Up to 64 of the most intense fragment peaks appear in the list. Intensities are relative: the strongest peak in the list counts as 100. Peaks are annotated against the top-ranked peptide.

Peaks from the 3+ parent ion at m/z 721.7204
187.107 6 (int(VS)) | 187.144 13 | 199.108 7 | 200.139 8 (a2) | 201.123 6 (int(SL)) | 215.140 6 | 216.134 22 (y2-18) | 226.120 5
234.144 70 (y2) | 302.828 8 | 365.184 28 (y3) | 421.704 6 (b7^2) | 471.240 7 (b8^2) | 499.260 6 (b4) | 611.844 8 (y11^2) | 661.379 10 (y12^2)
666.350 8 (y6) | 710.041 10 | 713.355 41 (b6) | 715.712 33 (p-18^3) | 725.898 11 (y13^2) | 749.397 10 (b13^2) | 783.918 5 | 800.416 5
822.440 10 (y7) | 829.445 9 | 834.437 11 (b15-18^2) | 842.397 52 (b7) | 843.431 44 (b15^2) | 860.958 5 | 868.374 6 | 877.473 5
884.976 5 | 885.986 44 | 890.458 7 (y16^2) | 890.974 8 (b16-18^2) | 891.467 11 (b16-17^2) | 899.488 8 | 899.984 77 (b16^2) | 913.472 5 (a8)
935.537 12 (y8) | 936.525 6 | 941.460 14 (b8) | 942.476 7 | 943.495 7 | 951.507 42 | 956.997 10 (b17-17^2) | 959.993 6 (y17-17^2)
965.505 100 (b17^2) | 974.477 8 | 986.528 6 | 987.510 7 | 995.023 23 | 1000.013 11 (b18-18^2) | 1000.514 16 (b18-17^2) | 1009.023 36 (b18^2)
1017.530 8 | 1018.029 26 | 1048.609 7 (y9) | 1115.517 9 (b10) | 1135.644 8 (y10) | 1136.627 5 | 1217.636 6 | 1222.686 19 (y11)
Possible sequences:
1) NLRDVDEVSSLLRTSIMSK	0.99
Mods: none
Chemical formula: C90H159N27O32S
Calculated mass: 2162.1365 Da
Error: +1.3 ppm
Share of listed intensity explained: 72%
Backbone bonds with an ion: 14 of 18
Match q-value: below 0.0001
Precursor neutral mass: 2162.139 Da

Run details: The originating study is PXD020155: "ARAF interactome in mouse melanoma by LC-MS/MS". Sampled organism(s): Mus musculus. The sample: strain: NRAS-mutated mouse melanoma cells; material: cultured melanoma cells; medium: HAM F-12 with 10% fetal bovine serum; extract: anti-ARAF immunoprecipitation, on-bead tryptic digest. Protease: trypsin. Precursors were fragmented using HCD; instrument: Q Exactive HF-X.